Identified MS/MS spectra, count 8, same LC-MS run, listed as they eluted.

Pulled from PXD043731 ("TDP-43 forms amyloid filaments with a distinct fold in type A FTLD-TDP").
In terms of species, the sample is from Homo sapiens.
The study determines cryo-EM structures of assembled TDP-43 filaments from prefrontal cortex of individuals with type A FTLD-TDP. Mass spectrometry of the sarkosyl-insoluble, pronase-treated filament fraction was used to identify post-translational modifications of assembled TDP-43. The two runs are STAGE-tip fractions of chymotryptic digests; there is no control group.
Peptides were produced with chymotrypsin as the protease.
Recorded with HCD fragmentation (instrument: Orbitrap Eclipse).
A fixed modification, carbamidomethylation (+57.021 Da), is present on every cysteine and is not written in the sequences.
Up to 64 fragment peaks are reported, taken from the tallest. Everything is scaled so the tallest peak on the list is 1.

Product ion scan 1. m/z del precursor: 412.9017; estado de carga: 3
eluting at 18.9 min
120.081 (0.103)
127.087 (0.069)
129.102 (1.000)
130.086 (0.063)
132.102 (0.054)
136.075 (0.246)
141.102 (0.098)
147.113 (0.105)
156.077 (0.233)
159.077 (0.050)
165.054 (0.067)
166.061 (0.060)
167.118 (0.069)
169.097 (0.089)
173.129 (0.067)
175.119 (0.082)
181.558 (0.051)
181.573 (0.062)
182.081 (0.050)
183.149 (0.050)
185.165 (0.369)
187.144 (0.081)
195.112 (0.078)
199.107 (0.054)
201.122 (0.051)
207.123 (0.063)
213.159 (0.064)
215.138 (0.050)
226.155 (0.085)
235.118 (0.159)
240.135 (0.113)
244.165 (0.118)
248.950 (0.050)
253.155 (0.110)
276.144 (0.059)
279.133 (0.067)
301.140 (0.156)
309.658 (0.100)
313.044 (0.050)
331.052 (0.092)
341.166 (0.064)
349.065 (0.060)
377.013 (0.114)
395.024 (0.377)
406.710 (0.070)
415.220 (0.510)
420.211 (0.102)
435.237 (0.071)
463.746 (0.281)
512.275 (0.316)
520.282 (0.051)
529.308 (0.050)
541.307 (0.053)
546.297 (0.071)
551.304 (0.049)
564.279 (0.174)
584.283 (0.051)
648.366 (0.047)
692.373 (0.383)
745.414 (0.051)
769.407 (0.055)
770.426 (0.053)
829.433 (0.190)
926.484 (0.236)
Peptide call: VLPPHKERPY at M+1 (confidence 99%)
Taxon: Homo sapiens; Stretches of unproven order: V1-L2
Fragment assignments:
imm. Y 136.075
y1+ 182.081
a2+ 185.165
b2+ 213.159
y2+ 279.133
y6-NH3++ 406.710
y6++ 415.220
y3+ 435.237
y7++ 463.746
y8++ 512.275
internal HKER 551.304
y4+ 564.279
y5+ 692.373
internal PPHKER 745.414
y6+ 829.433
y7+ 926.484

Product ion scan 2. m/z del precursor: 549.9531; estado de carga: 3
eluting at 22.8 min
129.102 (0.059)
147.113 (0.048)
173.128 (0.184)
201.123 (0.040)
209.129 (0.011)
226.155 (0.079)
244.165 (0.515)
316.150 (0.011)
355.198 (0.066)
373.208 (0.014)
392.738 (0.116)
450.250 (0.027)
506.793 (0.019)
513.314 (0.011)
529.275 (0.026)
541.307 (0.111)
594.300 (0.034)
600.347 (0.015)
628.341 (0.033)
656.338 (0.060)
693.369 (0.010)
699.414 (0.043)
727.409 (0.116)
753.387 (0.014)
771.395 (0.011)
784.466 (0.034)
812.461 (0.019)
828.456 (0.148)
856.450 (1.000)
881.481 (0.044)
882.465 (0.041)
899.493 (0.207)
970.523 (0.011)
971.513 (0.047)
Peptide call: KKQETPDQVGSQRF (confidence 90%)
Precursor error: -0.1 ppm; Taxon: Homo sapiens; Stretches of unproven order: Q3-Q8, G10-S11, Q12-F14
Fragment assignments:
b2++ 129.102
y3+ 450.250
y5+ 594.300
y6+ 693.369

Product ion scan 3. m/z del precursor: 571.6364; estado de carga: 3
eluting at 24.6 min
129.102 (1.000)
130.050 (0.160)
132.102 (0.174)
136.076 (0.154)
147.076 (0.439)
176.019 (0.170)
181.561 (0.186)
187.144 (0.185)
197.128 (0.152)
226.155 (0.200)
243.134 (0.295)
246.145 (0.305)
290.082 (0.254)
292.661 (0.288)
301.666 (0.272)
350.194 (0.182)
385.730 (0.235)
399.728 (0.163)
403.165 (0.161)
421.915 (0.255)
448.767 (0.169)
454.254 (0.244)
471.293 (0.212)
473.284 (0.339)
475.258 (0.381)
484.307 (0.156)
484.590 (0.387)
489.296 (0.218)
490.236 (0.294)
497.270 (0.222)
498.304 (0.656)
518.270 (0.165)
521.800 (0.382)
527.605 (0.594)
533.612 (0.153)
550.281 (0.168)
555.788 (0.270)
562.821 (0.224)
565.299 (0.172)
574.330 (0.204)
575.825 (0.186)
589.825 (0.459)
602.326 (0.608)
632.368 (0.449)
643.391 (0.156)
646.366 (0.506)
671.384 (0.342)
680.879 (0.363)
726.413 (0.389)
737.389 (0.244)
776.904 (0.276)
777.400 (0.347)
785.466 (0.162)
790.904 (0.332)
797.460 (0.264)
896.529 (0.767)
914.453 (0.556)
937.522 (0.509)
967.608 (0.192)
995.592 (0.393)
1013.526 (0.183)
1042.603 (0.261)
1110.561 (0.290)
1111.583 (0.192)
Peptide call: RTSKEPVSRHLCEL at M+1 (confidence 99%)
Taxon: Homo sapiens; Stretches of unproven order: R1-K4, S8-H10, C12-E13
Fragment assignments:
y1+ 132.102
y2-H2O+ 243.134
b5-H2O++ 292.661
b5++ 301.666
b6++ 350.194
b7++ 399.728
y3-H2O+ 403.165
b4+ 473.284
y9++ 555.788
precursor-H2O+++ 565.299
a5+ 574.330
b10++ 589.825
b5+ 602.326
b11++ 646.366
b13++ 790.904
y7+ 914.453
y8+ 1013.526

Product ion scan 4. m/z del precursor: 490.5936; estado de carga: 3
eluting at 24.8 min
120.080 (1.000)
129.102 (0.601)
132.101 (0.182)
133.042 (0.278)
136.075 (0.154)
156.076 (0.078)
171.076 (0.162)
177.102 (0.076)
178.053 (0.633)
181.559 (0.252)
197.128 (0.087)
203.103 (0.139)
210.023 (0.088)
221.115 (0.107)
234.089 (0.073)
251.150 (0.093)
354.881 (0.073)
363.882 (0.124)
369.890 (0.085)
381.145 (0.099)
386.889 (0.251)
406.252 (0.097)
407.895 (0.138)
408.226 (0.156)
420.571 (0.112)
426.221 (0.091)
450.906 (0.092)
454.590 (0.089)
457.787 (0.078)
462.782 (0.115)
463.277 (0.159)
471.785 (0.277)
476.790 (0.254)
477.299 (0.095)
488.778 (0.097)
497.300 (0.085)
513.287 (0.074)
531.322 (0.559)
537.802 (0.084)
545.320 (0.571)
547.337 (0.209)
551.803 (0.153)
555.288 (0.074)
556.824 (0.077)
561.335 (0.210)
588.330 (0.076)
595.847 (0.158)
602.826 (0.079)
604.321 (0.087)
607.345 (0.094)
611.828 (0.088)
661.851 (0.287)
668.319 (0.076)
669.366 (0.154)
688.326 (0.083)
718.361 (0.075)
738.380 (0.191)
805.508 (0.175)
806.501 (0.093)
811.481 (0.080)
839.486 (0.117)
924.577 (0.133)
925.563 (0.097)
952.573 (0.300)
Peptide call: FGKRPPGVLHCTT (confidence 90%)
Precursor error: -1.3 ppm; Taxon: Homo sapiens; Stretches of unproven order: G2-V8
Fragment assignments:
imm. F 120.080
imm. C(cam) 133.042
a2+ 177.102
y2-H2O+ 203.103
y2+ 221.115
y3+ 381.145
b9++ 476.790
b10++ 545.320
y12++ 661.851
b8+ 839.486
a9+ 924.577
b9+ 952.573

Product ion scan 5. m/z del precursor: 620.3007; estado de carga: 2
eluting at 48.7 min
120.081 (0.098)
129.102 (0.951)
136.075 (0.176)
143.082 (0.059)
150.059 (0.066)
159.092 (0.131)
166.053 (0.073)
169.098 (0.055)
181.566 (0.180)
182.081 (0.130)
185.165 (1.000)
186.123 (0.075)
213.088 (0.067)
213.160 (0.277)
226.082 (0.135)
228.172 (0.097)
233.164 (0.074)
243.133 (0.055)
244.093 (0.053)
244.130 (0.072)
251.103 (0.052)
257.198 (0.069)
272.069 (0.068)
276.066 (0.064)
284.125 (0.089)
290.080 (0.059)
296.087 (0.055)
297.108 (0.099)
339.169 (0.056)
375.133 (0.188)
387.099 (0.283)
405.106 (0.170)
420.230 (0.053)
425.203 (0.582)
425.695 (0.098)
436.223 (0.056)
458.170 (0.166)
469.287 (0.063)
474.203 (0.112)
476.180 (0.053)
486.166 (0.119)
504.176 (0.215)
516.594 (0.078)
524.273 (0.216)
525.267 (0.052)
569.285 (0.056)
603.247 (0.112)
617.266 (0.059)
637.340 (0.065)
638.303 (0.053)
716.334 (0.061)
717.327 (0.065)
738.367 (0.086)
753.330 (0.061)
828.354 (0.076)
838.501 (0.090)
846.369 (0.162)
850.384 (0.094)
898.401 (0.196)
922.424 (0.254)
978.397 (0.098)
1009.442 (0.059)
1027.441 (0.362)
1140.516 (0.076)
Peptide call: VIECDVVKDY (confidence 99%)
Precursor error: +1.3 ppm; Taxon: Homo sapiens; Stretches of unproven order: none
Fragment assignments:
imm. Y 136.075
y1+ 182.081
a2+ 185.165
b2+ 213.160
y2+ 297.108
internal CDV 375.133
internal ECD-H2O 387.099
internal ECD 405.106
y3+ 425.203
internal CDVV 474.203
internal ECDV 504.176
y4+ 524.273
b5+ 617.266
b6+ 716.334
y6+ 738.367
y7+ 898.401
y8-H2O+ 1009.442
y8+ 1027.441
y9+ 1140.516

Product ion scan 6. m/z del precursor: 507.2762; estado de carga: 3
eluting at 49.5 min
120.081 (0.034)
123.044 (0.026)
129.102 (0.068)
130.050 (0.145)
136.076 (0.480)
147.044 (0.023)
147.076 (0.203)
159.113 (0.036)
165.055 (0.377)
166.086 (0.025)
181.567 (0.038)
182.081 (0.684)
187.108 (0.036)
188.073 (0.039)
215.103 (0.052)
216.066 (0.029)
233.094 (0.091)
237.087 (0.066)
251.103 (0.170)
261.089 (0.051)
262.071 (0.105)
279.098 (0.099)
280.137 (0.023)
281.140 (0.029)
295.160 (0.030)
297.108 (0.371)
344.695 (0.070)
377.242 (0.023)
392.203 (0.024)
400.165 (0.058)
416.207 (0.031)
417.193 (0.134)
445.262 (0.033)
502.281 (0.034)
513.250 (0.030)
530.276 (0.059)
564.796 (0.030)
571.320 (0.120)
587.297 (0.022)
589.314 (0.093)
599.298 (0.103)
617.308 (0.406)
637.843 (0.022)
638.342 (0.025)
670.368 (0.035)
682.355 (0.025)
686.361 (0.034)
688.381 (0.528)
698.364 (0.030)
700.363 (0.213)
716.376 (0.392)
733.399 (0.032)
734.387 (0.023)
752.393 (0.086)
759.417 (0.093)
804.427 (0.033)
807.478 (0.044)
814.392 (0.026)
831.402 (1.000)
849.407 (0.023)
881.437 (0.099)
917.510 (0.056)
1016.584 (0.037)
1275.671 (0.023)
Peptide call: KSKIMSELVSNGVQ (confidence 85%)
Precursor error: -0.5 ppm; Taxon: Homo sapiens; Stretches of unproven order: K1-E7, S10-G12
Fragment assignments:
y1-NH3+ 130.050
y1+ 147.076
b5-NH3+ 571.320
b12++ 637.843
b12++ iso1 638.342
b7+ 804.427
b8+ 917.510
b9+ 1016.584

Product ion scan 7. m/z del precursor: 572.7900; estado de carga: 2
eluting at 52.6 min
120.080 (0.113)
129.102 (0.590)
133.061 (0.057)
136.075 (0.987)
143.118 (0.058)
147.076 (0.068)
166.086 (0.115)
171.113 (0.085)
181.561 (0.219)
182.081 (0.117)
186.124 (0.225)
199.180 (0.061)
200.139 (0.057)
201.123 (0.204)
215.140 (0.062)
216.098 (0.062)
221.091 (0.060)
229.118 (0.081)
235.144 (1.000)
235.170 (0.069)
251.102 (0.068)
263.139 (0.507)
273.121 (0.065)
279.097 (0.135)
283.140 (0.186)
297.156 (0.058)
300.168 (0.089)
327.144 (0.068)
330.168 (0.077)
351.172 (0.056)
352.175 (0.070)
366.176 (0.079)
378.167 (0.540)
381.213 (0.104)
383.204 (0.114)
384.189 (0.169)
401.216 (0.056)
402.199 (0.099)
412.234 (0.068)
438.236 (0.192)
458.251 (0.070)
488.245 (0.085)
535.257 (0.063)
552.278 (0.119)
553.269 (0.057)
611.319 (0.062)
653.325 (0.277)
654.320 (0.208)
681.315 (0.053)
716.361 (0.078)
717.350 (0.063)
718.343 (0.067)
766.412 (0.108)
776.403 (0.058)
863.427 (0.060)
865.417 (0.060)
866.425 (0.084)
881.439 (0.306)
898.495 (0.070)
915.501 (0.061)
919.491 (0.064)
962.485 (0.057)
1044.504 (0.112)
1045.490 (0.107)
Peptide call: VYDITNGKSF at M+1 (confidence 99%)
Taxon: Homo sapiens; Stretches of unproven order: K8-S9
Fragment assignments:
imm. F 120.080
imm. Y 136.075
y1+ 166.086
internal GK 186.124
internal DI-CO 201.123
internal IT 215.140
internal TN 216.098
internal DI 229.118
a2+ 235.144
internal YD-CO 251.102
b2+ 263.139
internal TNG 273.121
internal YD 279.097
internal NGK 300.168
internal DIT 330.168
b3+ 378.167
y3+ 381.213
internal TNGK 401.216
y4+ 438.236
y5-NH3+ 535.257
y5+ 552.278
y6+ 653.325
y7+ 766.412
y8-H2O+ 863.427
y8+ 881.439
y9+ 1044.504

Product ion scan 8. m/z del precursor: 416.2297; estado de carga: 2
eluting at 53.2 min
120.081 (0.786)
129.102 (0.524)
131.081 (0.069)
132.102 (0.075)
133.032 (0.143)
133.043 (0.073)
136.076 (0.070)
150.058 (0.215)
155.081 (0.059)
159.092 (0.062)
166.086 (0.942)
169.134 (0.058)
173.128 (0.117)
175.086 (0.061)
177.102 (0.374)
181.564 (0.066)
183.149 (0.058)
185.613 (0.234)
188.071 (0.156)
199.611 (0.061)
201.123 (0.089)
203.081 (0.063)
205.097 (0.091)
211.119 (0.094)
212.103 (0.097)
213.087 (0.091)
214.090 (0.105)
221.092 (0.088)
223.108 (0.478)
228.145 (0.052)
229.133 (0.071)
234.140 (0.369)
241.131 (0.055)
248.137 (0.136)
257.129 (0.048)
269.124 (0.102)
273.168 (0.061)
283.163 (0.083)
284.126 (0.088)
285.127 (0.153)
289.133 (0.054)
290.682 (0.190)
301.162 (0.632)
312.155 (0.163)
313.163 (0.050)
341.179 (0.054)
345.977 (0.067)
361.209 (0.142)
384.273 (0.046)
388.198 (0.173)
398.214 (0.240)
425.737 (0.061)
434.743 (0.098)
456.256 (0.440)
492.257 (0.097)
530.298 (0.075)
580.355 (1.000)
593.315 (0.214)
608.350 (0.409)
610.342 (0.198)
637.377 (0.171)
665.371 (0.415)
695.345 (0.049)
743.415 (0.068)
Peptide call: SGRPPLGF at M+1 (confidence 99%)
Taxon: Homo sapiens; Stretches of unproven order: G2-R3
Fragment assignments:
imm. F 120.081
y1+ 166.086
b4++ 199.611
y2-H2O+ 205.097
y2+ 223.108
b5++ 248.137
a3+ 273.168
b3+ 301.162
b4+ 398.214
y5+ 530.298
a6+ 580.355
b6+ 608.350
a7+ 637.377
b7+ 665.371
y7+ 743.415